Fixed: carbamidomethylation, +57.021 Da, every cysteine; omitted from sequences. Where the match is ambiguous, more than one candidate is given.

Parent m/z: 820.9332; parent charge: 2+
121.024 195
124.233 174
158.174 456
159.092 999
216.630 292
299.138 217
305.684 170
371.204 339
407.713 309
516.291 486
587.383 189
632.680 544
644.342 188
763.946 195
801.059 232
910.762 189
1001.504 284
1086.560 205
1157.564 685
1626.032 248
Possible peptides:
1. ALWLAENQAQPMLR - 90%
Chemical formula: C73H117N21O20S; Monoisotopic mass: 1639.8504 Da; Precursor mass error: +0.9 ppm; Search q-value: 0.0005; Protein: Protein scribble homolog (SCRIB, Q14160); Protein's organism: Homo sapiens; Precursor neutral mass: 1639.852 Da; Stretches of unproven order: A1-W3, A5-A9, P11-R14
Peak labels:
121.024 195 ?
124.233 174 ?
158.174 456 ?
159.092 999 W immonium
216.630 292 ?
299.138 217 ?
305.684 170 ?
371.204 339 b3
407.713 309 ?
516.291 486 y4
587.383 189 ?
632.680 544 ?
644.342 188 y5
763.946 195 ?
801.059 232 ?
910.762 189 ?
1001.504 284 ?
1086.560 205 ?
1157.564 685 y10
1626.032 248 ?

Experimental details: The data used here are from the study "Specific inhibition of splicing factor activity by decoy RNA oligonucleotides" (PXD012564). The sample is from Homo sapiens. The protease used was trypsin. What were the spectra measured on? Q Exactive. These are deconvoluted peaks, so an ion of higher charge, the precursor included, can appear at its 1+ m/z.